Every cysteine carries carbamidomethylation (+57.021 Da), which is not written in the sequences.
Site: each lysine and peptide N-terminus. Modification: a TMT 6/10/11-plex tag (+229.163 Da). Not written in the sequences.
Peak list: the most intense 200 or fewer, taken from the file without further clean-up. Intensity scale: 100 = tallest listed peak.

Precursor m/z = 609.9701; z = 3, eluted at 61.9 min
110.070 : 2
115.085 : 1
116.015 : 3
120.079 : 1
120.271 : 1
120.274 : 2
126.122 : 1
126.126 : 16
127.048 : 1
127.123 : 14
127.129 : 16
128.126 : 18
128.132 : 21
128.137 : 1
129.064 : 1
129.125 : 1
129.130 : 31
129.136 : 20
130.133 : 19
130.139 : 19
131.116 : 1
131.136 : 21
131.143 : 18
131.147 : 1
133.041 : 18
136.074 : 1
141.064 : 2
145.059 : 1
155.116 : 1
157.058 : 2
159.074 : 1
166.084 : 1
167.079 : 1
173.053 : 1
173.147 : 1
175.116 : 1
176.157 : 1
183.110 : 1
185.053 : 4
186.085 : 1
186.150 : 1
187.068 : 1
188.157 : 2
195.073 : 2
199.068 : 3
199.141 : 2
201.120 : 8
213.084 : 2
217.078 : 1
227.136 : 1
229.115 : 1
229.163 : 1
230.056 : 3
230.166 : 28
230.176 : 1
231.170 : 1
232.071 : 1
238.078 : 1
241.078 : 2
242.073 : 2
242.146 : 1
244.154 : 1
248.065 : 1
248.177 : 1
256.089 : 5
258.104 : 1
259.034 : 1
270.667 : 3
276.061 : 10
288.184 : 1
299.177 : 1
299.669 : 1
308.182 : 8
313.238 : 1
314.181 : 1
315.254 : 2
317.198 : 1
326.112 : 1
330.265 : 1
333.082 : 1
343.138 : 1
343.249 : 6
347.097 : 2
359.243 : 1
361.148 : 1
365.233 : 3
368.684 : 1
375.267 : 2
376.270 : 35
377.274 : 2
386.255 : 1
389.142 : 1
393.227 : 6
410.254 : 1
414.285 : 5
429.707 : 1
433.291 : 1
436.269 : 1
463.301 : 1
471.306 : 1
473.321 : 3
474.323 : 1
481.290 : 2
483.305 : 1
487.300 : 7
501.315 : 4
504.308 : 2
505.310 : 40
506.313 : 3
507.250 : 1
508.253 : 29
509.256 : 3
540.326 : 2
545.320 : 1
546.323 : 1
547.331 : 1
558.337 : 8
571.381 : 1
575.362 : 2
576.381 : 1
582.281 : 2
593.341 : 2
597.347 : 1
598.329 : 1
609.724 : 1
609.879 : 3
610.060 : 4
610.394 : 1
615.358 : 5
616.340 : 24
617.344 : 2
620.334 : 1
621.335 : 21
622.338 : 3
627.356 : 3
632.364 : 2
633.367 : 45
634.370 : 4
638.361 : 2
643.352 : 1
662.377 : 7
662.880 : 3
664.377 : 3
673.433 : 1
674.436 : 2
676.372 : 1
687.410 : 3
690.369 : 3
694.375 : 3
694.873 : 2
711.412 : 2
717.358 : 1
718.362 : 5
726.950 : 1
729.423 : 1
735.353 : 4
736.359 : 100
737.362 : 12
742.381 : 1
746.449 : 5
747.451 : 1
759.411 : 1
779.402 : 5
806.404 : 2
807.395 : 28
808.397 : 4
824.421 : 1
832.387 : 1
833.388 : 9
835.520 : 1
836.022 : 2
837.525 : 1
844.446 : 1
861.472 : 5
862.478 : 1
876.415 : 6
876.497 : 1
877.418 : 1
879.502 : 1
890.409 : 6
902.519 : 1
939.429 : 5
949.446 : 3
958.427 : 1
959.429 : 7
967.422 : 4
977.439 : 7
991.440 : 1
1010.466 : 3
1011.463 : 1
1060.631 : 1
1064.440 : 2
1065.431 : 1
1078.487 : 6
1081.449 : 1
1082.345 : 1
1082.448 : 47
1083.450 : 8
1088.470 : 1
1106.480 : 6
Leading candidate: YDLDACDIQEK
Assignment confidence: 99%
Close rivals: nothing close
Formula: C73[13C]8H128N16[15N]2O27S | Explained intensity: 75% | Protein match: Cyclin-G-associated kinase (Gak, Q99KY4) | Protein positions: 684-694 | Protein's organism: Mus musculus | Observed mass: 1826.888 Da
Peak annotations:
| m/z | ion |
|---|---|
| 376.270 | y1 +K |
| 505.310 | y2 +E |
| 633.367 | y3 +Q |
| 746.449 | y4 +I |
| 861.472 | y5 +D |
| 393.227 | b1 +Y |
| 508.253 | b2 +D |
| 621.335 | b3 +L |
| 736.359 | b4 +D |
| 807.395 | b5 +A |
| 967.422 | b6 +C |
| 1082.448 | b7 +D |
| 359.243 | y1-NH3 |
| 487.300 | y2-H2O |
| 244.154 | y2-H2O++ |
| 615.358 | y3-H2O |
| 616.340 | y3-NH3 |
| 308.182 | y3-H2O++ |
| 729.423 | y4-NH3 |
| 844.446 | y5-NH3 |
| 1064.440 | b7-H2O |
| 365.233 | a1 |
| 593.341 | a3 |
| 779.402 | a5 |
| 939.429 | a6 |
| 159.074 | internal DA-CO |
| 187.068 | internal DA |
| 201.120 | internal DL-CO |
| 229.115 | internal DL |
| 232.071 | internal AC |
| 242.146 | internal IQ |
| 248.065 | internal CD-CO |
| 258.104 | internal QE |
| 276.061 | internal CD |
| 347.097 | internal DAC |
| 389.142 | internal CDI |
| 133.041 | imm. C(cam) |
| 136.074 | imm. Y |
| 230.166 | intact tag |
| 126.122 | reporter ion |
| 126.126 | reporter ion |
| 127.123 | reporter ion |
| 127.129 | reporter ion |
| 128.126 | reporter ion |
| 128.132 | reporter ion |
| 128.137 | reporter ion |
| 129.125 | reporter ion |
| 129.130 | reporter ion |
| 129.136 | reporter ion |
| 130.133 | reporter ion |
| 130.139 | reporter ion |
| 131.136 | reporter ion |
| 131.143 | reporter ion |
| 131.147 | reporter ion |
| 231.170 | intact tag isotope |
| 377.274 | y1 isotope |
| 506.313 | y2 isotope |
| 509.256 | b2 isotope |
| 617.344 | y3-NH3 isotope |
| 622.338 | b3 isotope |
| 634.370 | y3 isotope |
| 737.362 | b4 isotope |
| 747.451 | y4 isotope |
| 808.397 | b5 isotope |
| 862.478 | y5 isotope |
| 1083.450 | b7 isotope |

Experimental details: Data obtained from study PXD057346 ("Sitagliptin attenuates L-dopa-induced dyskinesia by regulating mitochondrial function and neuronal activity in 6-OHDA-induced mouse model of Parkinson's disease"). The sample was sourced from Mus musculus. Experimental condition: run type: fraction series; material: striatum; mixed conditions: vehicle + L-dopa and sitagliptin + L-dopa; fraction: fraction 01. Enzyme used for proteolysis: trypsin. Instrument = Orbitrap Exploris 240; fragmentation = HCD.